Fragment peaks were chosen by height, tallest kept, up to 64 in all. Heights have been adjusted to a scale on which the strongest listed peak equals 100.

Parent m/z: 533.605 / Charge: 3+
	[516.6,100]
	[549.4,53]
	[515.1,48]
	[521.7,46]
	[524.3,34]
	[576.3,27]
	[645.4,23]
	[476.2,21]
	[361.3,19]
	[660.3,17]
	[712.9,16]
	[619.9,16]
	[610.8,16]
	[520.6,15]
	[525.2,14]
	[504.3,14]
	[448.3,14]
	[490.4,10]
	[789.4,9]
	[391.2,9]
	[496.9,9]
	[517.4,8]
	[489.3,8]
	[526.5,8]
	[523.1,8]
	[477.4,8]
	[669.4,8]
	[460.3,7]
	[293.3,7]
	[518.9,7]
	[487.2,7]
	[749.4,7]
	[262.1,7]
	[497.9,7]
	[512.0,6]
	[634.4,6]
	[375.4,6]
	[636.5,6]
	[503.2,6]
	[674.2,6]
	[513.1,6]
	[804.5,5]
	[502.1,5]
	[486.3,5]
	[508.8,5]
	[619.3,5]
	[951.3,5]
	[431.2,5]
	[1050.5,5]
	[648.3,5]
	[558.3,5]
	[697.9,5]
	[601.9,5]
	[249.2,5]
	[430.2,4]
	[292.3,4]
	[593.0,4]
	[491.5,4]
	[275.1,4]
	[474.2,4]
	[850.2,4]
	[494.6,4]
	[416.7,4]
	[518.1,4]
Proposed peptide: YQVSDGSLTVTSVSR, almost certain
Theoretical neutral mass: 1597.7948 Da
Share of listed intensity explained: 35%
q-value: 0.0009
Residues whose order the peaks leave open: Y1-Q2, S4-L8
Fragment assignments: {"549.4": "y5", "576.3": "b11^2+ or b5-NH3", "645.4": "y13-H2O^2+", "476.2": "b9^2+", "361.3": "y3", "660.3": "b13-H2O^2+", "712.9": "b14^2+", "619.9": "b12^2+", "610.8": "b12-H2O^2+", "448.3": "y4", "391.2": "b3", "460.3": "b4-H2O", "749.4": "y7", "262.1": "y2", "375.4": "y7^2+", "1050.5": "b10", "648.3": "y6", "292.3": "b2"}

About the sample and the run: Species listed for the study: Mus musculus and Rattus norvegicus. Recorded for this sample: material: brain plasma membrane-enriched fraction; genotype: TRPC6 knockout; extract: solubilised in ComplexioLyte CL-91. Digest: trypsin. Fragments were measured at unit resolution, so match them within 0.5 m/z.